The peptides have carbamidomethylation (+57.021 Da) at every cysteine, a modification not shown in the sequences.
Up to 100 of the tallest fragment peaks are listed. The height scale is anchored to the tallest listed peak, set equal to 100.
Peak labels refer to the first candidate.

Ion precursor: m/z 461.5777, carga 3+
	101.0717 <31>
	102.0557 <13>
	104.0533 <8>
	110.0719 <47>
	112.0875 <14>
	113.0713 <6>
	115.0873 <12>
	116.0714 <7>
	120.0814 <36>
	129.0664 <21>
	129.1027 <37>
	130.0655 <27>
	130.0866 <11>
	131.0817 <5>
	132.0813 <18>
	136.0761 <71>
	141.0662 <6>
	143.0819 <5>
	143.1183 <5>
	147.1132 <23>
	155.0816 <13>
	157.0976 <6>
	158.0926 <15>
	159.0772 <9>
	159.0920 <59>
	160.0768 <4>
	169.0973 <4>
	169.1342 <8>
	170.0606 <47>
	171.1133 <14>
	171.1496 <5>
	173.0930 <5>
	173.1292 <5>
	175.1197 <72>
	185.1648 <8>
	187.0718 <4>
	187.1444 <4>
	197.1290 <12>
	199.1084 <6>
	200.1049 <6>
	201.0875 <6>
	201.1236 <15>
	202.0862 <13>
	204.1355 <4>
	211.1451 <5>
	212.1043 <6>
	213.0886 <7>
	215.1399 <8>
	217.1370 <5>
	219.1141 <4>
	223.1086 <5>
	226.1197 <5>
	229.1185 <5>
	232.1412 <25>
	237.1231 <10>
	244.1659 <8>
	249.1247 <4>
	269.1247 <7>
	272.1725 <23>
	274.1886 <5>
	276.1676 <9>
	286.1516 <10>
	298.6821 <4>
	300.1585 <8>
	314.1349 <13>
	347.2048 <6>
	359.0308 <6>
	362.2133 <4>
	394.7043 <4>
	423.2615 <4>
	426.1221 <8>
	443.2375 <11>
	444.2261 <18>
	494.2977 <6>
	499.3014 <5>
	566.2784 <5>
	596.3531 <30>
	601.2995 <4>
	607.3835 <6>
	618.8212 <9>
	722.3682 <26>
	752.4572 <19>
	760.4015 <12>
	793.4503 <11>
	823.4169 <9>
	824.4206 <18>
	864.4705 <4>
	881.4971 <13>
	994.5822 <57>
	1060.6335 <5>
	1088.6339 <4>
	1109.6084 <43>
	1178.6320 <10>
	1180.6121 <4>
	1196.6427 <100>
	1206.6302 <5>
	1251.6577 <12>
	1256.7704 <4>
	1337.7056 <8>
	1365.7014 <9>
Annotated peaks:
175.1197  y1 +R
499.3014  y4 +PLN
596.3531  y5 +P
298.6821  y5²⁺
752.4572  y6 +R
881.4971  y7 +E
994.5822  y8 +L
1109.6084  y9 +D
1196.6427  y10 +S
158.0926  y1-NH3
864.4705  y7-NH3
1178.6320  y10-H2O
102.0557  imm(E)
112.0875  imm(R-NH3)
159.0920  imm(W)
Shortlist:
- WSDLERPPLNR | 99%
Mods: none | Formula: C61H95N19O18 | Theoretical neutral mass: 1381.7102 Da | Matched intensity: 32% | Residues the ladder does not order: P8-N10

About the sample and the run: Material from Streptomyces rimosus subsp. rimosus was analysed. Sample conditions: material: cells. Protease used: trypsin. Measured on Q Exactive HF. The software merged each recognised isotope cluster into one peak at charge 1.